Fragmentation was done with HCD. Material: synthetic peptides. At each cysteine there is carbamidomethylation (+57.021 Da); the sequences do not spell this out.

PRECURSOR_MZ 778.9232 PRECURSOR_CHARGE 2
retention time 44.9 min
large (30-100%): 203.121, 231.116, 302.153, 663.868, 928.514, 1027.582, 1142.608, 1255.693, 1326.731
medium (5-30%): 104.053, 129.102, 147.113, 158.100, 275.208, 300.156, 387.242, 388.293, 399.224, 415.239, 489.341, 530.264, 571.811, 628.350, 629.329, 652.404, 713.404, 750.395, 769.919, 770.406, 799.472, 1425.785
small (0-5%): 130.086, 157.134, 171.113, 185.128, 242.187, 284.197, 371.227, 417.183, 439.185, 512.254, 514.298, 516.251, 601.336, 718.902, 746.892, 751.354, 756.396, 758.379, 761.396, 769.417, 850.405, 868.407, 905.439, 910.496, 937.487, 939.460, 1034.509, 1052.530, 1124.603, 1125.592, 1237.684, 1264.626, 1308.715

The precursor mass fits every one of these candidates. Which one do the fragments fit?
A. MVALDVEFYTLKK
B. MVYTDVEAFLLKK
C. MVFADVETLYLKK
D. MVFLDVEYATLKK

A. Counting the matched b and y ions gives 24 for A, 8 for B, 8 for C and 9 for D.

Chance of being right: 0.99
Fragment matches: 104.05 [Imm-M], 129.10 [y(1)-H2O], 130.09 [y(1)-NH3], 147.11 [y(1)], 157.13 [internal-AL-CO], 171.11 [internal-VA], 185.13 [internal-AL], 203.12 [a(2)], 231.12 [b(2)], 242.19 [internal-LK], 275.21 [y(2)], 284.20 [internal-VAL], 300.16 [internal-ALD], 302.15 [b(3)], 387.24 [a(4)], 388.29 [y(3)], 399.22 [internal-VALD], 415.24 [b(4)], 489.34 [y(4)], 512.25 [b(5)-H2O], 514.30 [y(8)²⁺], 530.26 [b(5)], 571.81 [y(9)²⁺], 601.34 [a(6)], 628.35 [y(10)²⁺], 629.33 [b(6)], 652.40 [y(5)], 663.87 [y(11)²⁺], 713.40 [y(12)²⁺], 758.38 [b(7)], 769.92 [p-H2O²⁺], 770.41 [p-NH3²⁺], 799.47 [y(6)], 905.44 [b(8)], 910.50 [y(7)-H2O], 928.51 [y(7)], 1027.58 [y(8)], 1124.60 [y(9)-H2O], 1125.59 [y(9)-NH3], 1142.61 [y(9)], 1237.68 [y(10)-H2O], 1255.69 [y(10)], 1264.63 [b(11)-H2O], 1308.72 [y(11)-H2O], 1326.73 [y(11)], 1425.79 [y(12)]